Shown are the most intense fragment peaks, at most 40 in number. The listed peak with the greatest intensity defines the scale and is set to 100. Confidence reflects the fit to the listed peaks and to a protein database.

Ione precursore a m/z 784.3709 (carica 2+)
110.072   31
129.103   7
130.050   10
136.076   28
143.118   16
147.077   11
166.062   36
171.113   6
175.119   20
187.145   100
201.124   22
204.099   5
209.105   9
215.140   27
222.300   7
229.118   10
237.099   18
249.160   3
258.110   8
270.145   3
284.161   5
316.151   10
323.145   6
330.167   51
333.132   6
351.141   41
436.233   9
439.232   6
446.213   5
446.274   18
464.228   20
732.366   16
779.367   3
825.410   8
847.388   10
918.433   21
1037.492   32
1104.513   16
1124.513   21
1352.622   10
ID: [Formyl]-HANLWADNGDALSR [0.90]
Mods: formylation on the N-terminus
Formula: C66H98N22O23
Mass error: +6.2 ppm
Share of listed intensity explained: 41%
Cleavages seen: 9 of 13
Source protein: phosphoinositide 5-phosphatase (SMACR_04575, A0A8S9A3I8)
Neutral mass: 1566.727 Da
Stretches of unproven order: N8-D10, A11-S13
Ions assigned:
110.072   31 (imm(H))
129.103   7 (unassigned)
130.050   10 (unassigned)
136.076   28 (unassigned)
143.118   16 (unassigned)
147.077   11 (unassigned)
166.062   36 (b1)
171.113   6 (unassigned)
175.119   20 (y1)
187.145   100 (unassigned)
201.124   22 (unassigned)
204.099   5 (unassigned)
209.105   9 (a2)
215.140   27 (unassigned)
222.300   7 (unassigned)
229.118   10 (unassigned)
237.099   18 (b2)
249.160   3 (unassigned)
258.110   8 (unassigned)
270.145   3 (unassigned)
284.161   5 (unassigned)
316.151   10 (unassigned)
323.145   6 (a3)
330.167   51 (unassigned)
333.132   6 (b3-H2O)
351.141   41 (b3)
436.233   9 (a4)
439.232   6 (unassigned)
446.213   5 (b4-H2O)
446.274   18 (y4)
464.228   20 (b4)
732.366   16 (y7)
779.367   3 (unassigned)
825.410   8 (unassigned)
847.388   10 (y8)
918.433   21 (y9)
1037.492   32 (unassigned)
1104.513   16 (y10)
1124.513   21 (unassigned)
1352.622   10 (unassigned)

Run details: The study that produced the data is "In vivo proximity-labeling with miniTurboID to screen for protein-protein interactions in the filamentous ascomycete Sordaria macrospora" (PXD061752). The sample under study is from Sordaria macrospora. Sample conditions: material: mycelium, biotin affinity-enriched proteins; medium: Biomalt maize medium. Enzymatic digestion was performed using trypsin. The measurements were made on Q Exactive HF. Processing: isotope clusters collapsed and converted to charge 1; other peaks left as measured.